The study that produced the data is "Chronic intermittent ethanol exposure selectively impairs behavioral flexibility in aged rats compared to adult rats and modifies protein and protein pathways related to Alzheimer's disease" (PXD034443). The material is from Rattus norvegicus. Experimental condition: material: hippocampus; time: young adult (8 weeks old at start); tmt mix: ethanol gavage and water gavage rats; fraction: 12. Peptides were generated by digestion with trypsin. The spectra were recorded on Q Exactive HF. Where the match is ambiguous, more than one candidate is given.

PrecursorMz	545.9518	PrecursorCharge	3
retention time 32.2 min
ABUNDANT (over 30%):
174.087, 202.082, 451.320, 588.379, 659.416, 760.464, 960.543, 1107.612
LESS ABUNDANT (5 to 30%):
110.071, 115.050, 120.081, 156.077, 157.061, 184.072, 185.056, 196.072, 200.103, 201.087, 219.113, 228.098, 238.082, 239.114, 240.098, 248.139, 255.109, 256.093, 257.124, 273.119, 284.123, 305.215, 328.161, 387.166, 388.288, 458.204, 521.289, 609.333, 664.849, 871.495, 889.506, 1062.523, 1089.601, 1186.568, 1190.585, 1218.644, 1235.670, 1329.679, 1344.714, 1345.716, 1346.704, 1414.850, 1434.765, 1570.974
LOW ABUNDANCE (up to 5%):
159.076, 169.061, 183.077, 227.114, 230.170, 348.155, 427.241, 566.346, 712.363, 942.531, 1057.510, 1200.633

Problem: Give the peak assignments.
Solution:
451.320  y1 +K[+304.2071]
588.379  y2 +H
659.416  y3 +A
760.464  y4 +T
889.506  y5 +E
960.543  y6 +A
1107.612  y7 +F
1235.670  y8 +Q
1434.765  y10 +AQ
202.082  b2 +NS
273.119  b3 +A
871.495  y5-H2O
942.531  y6-H2O
1089.601  y7-H2O
1218.644  y8-NH3
609.333  y8-H2O++
1345.716  y9-H2O
1346.704  y9-NH3
184.072  b2-H2O
185.056  b2-NH3
255.109  b3-H2O
256.093  b3-NH3
174.087  a2
159.076  SA internal
183.077  AE-H2O internal
200.103  AQ internal
201.087  AE internal
219.113  FA internal
257.124  QQ internal
328.161  AQQ internal
348.155  FAE internal
110.071  imm(H)
120.081  imm(F)
305.215  whole tag

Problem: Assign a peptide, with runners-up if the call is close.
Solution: NSAQQFAETAHK[+304.2071], probability 0.99